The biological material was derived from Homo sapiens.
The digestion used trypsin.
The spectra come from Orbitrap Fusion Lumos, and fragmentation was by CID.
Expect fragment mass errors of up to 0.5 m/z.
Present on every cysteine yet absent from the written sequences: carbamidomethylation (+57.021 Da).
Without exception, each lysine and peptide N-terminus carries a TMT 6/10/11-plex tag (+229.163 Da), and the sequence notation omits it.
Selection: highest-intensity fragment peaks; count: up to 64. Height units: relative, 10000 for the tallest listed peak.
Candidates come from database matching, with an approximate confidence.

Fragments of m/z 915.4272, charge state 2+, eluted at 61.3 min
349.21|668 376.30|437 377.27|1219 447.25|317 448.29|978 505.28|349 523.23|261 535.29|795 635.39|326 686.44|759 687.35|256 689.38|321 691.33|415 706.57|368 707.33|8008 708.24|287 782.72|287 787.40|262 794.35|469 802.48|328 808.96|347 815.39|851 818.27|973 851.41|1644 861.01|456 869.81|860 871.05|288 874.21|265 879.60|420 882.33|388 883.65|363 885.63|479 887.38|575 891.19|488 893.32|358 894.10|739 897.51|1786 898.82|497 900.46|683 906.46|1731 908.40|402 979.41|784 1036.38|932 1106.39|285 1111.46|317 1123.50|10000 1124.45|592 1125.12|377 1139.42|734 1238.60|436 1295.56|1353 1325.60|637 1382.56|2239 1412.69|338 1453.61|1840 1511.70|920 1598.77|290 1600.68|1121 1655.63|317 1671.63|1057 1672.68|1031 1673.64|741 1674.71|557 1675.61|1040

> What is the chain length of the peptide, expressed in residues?
Number of residues: 16.

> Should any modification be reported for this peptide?
No, none.

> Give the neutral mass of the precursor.
Computed: 1828.840 Da. Method: (m/z − 1.00728) × 2.

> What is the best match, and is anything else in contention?
FASGDSGAGCWSVSGR
Conf.: near certain

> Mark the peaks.
349.21,a1
377.27,b1
448.29,b2
505.28,y5
535.29,b3
689.38,b5-H2O
691.33,y6
707.33,b5
708.24,b5 isotope
794.35,b6
851.41,y7 or b7
906.46,parent-H2O 2+
908.40,y8
1036.38,y10
1106.39,y11-NH3
1111.46,a10
1123.50,y11
1124.45,y11 isotope
1139.42,b10
1238.60,y12
1295.56,y13
1325.60,b11
1382.56,y14
1412.69,b12
1453.61,y15
1511.70,b13
1598.77,b14
1655.63,b15

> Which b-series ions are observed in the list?
b1, b2, b3, b5, b6, b10, b11, b12, b13, b14 and b15.